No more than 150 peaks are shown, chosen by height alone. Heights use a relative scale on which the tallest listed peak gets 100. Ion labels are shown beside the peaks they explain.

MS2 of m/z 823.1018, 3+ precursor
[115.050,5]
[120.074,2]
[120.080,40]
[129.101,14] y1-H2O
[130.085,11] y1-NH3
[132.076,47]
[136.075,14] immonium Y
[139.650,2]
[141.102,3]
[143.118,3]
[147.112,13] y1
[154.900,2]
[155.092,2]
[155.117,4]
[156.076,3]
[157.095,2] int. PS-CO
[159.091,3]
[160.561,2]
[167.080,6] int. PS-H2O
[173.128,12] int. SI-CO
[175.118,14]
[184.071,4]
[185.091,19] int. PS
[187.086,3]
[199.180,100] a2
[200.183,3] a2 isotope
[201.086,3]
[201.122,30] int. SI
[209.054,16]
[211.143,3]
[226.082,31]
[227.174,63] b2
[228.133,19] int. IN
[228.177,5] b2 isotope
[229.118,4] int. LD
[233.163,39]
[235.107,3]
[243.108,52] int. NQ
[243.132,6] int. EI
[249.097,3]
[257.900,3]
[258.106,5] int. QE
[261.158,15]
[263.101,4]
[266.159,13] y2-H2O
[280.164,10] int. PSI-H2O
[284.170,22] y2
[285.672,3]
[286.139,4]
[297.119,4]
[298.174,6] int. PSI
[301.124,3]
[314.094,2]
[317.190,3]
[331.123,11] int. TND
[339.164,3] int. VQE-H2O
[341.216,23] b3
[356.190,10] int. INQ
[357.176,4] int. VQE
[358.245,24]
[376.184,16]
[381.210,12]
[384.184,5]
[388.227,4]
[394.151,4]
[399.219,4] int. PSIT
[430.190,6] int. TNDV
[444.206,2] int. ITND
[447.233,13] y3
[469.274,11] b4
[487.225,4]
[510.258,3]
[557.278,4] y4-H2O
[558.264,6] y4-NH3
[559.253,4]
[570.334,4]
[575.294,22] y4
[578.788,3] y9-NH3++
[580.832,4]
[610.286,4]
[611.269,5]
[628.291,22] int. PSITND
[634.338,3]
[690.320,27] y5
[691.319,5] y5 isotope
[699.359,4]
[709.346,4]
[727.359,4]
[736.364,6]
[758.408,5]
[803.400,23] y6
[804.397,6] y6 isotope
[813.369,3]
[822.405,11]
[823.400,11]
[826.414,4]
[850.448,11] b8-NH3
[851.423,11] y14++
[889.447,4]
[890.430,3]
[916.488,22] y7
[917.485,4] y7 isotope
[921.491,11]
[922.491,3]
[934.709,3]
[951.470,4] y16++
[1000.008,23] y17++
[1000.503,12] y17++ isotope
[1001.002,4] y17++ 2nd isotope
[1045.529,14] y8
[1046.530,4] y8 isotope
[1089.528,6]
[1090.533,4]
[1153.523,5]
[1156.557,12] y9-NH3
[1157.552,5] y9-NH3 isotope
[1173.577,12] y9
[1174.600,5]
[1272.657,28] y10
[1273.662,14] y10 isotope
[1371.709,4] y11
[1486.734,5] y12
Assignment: LINQPSITNDVVQEILDQYHK
P(correct): 99%
Modified residues: none
Chemical formula: C109H175N29O36
Calculated monoisotopic mass: 2466.2755 Da
Error: +3.3 ppm
Matched intensity: 64%
Protein: 3-hydroxyisobutyryl-CoA hydrolase, mitochondrial (TRIADDRAFT_30551, B3S7F3)
Position in protein: 202-222
Neutral mass: 2466.284 Da

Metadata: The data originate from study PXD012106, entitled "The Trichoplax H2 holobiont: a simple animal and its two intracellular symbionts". Source species: Trichoplax sp. H2. Conditions of this sample: material: whole animals. The protease used was trypsin. Tandem mass spectra were obtained on Q Exactive by means of HCD fragmentation.